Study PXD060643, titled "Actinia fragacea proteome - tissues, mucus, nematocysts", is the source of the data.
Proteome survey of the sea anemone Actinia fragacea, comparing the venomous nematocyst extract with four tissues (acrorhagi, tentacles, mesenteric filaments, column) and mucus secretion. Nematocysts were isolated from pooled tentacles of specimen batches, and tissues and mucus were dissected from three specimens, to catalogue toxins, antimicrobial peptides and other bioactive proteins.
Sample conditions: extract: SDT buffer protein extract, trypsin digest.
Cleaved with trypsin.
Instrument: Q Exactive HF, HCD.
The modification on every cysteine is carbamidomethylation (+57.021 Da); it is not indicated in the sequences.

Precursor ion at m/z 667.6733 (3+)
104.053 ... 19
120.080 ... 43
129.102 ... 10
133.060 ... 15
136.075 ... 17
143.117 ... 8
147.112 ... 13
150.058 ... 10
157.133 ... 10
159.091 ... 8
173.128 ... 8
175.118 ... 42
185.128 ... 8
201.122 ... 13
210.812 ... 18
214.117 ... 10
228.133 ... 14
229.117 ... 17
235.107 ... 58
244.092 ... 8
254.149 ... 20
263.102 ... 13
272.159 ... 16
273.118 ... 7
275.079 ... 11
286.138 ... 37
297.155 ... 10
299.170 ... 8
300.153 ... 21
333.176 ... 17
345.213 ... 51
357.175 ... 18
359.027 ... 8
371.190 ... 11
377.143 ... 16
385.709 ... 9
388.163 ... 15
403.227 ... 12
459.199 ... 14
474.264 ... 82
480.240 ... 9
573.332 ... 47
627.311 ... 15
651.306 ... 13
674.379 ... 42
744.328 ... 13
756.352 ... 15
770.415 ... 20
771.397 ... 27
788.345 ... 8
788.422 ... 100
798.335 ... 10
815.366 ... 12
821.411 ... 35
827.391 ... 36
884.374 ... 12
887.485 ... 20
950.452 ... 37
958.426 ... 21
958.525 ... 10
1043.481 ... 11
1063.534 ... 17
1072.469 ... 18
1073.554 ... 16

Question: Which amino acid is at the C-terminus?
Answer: Arginine (R)

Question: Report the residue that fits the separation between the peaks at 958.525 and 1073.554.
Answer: Gap 115.029: aspartate (D), residue mass 115.027.

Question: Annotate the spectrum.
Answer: y1 (175.118) | y3 (403.227) | y4 (474.264) | y5 (573.332) | y6 (674.379) | y7 (788.422) | y8 (887.485) | y9 (958.525) | y10 (1073.554) | b3 (286.138) | b4 (357.175) | b7 (744.328) | b8 (815.366) | b10 (1043.481) | y2-NH3 (273.118) | y7-H2O (770.415) | y7-NH3 (771.397) | y7-H2O(2+) (385.709) | b8-NH3 (798.335) | internal LA-CO (157.133) | internal TV-CO (173.128) | internal LA (185.128) | internal TV (201.122) | internal VN (214.117) | internal NI (228.133) | internal DL (229.117) | internal TVA-H2O (254.149) | internal TVA (272.159) | internal CN (275.079) | internal NIA (299.170) | internal DLA (300.153) | internal ALDA (371.190) | internal CNI (388.163) | internal LACN (459.199)

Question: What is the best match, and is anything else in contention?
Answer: GDLACNIALDAVNTVALDR
Estimated probability: 0.99
Next best: none in contention

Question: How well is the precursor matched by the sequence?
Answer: We calculate m/z 667.6738, so the error is -0.8 ppm.

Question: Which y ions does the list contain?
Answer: y1, y3, y4, y5, y6, y7, y8, y9 and y10.

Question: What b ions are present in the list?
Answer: b3, b4, b7, b8 and b10.